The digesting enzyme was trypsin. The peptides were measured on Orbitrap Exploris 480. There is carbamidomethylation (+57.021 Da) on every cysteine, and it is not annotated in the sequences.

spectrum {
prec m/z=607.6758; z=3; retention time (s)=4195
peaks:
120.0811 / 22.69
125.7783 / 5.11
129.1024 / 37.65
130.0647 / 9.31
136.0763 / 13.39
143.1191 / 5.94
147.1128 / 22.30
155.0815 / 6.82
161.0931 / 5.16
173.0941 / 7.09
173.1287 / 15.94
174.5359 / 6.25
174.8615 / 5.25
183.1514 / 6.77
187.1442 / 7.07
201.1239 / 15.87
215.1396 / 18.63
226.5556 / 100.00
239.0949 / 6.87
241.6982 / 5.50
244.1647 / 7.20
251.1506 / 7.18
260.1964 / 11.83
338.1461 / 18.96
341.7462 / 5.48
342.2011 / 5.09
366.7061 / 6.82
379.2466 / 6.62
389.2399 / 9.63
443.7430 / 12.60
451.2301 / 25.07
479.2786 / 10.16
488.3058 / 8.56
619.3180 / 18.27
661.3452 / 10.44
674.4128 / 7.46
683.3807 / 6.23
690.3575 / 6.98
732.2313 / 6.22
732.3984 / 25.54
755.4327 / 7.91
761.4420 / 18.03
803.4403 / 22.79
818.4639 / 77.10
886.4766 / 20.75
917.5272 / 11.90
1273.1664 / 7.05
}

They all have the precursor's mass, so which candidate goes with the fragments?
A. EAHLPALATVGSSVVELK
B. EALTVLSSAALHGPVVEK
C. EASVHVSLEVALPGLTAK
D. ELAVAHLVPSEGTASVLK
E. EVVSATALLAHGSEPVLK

A = EAHLPALATVGSSVVELK.

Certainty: high, 99%
Assigned peaks:
y1: 147.1128
y2: 260.1964
y3: 389.2399
y4: 488.3058
y6: 674.4128
y7: 761.4420
y8: 818.4639
y9: 917.5272
b3: 338.1461
b4: 451.2301
b6: 619.3180
b7: 732.3984
b7²⁺: 366.7061
b8: 803.4403
y1-H2O: 129.1024
b9-H2O: 886.4766
b9-H2O²⁺: 443.7430
a2: 173.0941
int. TV-CO: 173.1287
int. TV: 201.1239
int. HL: 251.1506
int. VEL: 342.2011